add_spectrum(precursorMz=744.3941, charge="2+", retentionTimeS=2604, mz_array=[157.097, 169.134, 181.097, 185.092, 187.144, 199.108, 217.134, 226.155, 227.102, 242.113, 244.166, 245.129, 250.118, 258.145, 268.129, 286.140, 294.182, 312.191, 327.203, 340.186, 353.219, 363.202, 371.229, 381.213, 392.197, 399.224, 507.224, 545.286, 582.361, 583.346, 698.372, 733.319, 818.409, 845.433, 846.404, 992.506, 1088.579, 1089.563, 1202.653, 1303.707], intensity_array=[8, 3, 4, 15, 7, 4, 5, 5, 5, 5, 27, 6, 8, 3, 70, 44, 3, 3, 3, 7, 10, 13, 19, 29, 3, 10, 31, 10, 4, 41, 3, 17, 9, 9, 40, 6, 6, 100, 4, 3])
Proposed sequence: SPTIPFFDPQ[Deamidated]IPK - 99%
Modifications: deamidation on Q10
Molecular formula: C72H106N14O20
Monoisotopic mass: 1486.7708 Da
Precursor mass error: +1.9 ppm
Explained intensity: 81%
Bonds covered: 8 of 12
Protein: Beta-casein (CSN2, P05814)
Organism: Homo sapiens
Order not shown by the fragments: S1-P2, P9-I11, P12-K13
Peak identities: 157.10 a2; 181.10 internal PT-H2O; 185.09 b2; 199.11 internal PT; 217.13 internal PF-CO; 226.16 y2-H2O; 227.10 internal PQ[Deamidated]; 244.17 y2; 245.13 internal PF; 258.15 a3; 268.13 b3-H2O; 286.14 b3; 294.18 internal PTI-H2O; 312.19 internal PTI; 340.19 internal PQ[Deamidated]I; 371.23 a4; 381.21 b4-H2O; 392.20 internal PFF; 399.22 b4; 507.22 internal PFFD; 545.29 y9++; 583.35 y5; 698.37 y6; 733.32 internal PFFDPQ[Deamidated]; 845.43 y7; 992.51 y8; 1089.56 y9; 1202.65 y10

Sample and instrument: The material is from Homo sapiens. Proteins were proteolysed with trypsin. Fragmentation | HCD.